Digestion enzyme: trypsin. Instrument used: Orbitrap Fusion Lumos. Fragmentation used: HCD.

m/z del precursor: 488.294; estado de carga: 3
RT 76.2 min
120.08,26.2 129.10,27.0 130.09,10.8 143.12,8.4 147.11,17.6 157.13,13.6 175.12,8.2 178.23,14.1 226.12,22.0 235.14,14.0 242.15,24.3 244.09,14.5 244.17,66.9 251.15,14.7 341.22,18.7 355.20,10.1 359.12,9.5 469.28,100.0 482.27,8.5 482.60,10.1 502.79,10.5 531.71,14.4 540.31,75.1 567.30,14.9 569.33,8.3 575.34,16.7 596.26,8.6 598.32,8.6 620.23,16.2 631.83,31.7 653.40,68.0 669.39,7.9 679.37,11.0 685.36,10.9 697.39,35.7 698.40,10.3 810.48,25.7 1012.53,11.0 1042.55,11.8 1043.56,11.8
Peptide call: LQVLGEGLLAPQPK, probability 99%
Formula: C67H115N17O19 | Calculated monoisotopic mass: 1461.8555 Da | Backbone bonds with an ion: 8 of 13 | Order not shown by the fragments: L1-Q2, L4-G7, P11-Q12
What each peak is: 129.10 [y1-H2O], 130.09 [y1-NH3], 147.11 [y1], 226.12 [int. PQ], 235.14 [y4²⁺], 242.15 [b2], 244.09 [int. GEG], 244.17 [y2], 341.22 [b3], 355.20 [y3-NH3], 469.28 [y4], 540.31 [y5], 653.40 [y6], 669.39 [a7], 679.37 [b7-H2O], 697.39 [b7], 810.48 [b8]